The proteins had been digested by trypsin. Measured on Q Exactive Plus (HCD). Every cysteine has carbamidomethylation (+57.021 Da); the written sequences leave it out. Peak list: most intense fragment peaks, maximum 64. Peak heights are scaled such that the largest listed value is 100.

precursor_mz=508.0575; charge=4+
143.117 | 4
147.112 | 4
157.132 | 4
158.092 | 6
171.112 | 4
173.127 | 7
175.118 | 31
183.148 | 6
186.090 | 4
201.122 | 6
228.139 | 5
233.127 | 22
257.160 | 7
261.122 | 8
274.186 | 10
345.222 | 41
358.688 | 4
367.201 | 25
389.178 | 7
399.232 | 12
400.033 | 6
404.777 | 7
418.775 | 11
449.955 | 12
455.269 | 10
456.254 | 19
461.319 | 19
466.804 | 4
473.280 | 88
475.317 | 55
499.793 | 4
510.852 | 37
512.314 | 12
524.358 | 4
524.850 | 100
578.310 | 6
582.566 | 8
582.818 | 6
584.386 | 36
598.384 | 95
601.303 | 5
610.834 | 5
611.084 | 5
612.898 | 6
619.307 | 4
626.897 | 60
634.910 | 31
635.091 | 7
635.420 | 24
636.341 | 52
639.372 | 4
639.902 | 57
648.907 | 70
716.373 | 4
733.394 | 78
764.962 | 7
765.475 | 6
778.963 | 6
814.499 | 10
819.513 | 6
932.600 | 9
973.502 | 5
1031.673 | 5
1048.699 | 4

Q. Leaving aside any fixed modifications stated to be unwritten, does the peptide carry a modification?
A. Negative.

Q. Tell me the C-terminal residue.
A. Residue: arginine (R).

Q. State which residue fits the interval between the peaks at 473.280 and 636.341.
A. The peaks are 163.061 apart, matching tyrosine (Y) with residue mass 163.063.

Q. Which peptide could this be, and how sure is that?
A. LRSRLPLLVFTPYQAVR (99%)

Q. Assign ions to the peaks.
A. y1 (175.118), y2 (274.186), y3 (345.222), y4 (473.280), y5 (636.341), y6 (733.394), y6^2 (367.201), y16^3 (639.372), b7^2 (418.775), b8^2 (475.317), b9 (1048.699), b9^2 (524.850), b10^2 (598.384), b11^2 (648.907), b13^2 (778.963), y1-NH3 (158.092), y2-NH3 (257.160), y4-H2O (455.269), y4-NH3 (456.254), y6-NH3 (716.373), y6-NH3^2 (358.688), b7-NH3 (819.513), b8-NH3 (932.600), b8-NH3^2 (466.804), b9-NH3 (1031.673), b11-H2O^2 (639.902), int. AV-CO (143.117), int. AV (171.112), int. PY-CO (233.127), int. PY (261.122), int. PYQ (389.178)

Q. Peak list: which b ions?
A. b7, b8, b9, b10, b11 and b13.